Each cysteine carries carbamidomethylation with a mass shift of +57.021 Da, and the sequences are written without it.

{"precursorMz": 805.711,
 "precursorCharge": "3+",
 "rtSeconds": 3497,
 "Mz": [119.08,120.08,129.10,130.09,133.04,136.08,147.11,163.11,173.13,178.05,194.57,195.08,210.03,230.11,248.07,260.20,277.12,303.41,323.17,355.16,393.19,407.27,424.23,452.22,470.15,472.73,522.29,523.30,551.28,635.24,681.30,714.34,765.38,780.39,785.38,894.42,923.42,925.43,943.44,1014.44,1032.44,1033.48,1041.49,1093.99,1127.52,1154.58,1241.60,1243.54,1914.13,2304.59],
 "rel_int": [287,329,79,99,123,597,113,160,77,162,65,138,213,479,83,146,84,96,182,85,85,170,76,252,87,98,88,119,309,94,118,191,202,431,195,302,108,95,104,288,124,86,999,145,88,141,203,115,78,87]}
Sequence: TQPPQEVYACSIFENEDFLK
P(correct): 99%
Lower-ranked matches: n/a
Mods: only the fixed ones | Monoisotopic mass: 2414.1100 Da | Intensity explained: 68% | Source protein: Protein-arginine deiminase type-4 (PADI4, Q9UM07) | Neutral mass: 2414.111 Da | Peptide ends: one end was not made by the enzyme | Stretches of unproven order: T1-Q2, Q5-V7, A9-C10, N15-E16
Interpreted peaks: y1 147.11, y2 260.20, y3 407.27, y4 522.29, y6 765.38, y7 894.42, y8 1041.49, y9 1154.58, y10 1241.60, b2 230.11, b4 424.23, b7 780.39, b8 943.44, y1-H2O 129.10, y1-NH3 130.09, y15-H2O++ 923.42, b8-H2O 925.43, b11-H2O 1243.54, int CS 248.07, int FE 277.12, int QPP 323.17, int PQE 355.16, int PPQE 452.22, int PPQEV 551.28, int PPQEVY 714.34, imm(F) 120.08, imm(C(cam)) 133.04, imm(Y) 136.08

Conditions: Digested with trypsin. Acquired on Q Exactive with HCD.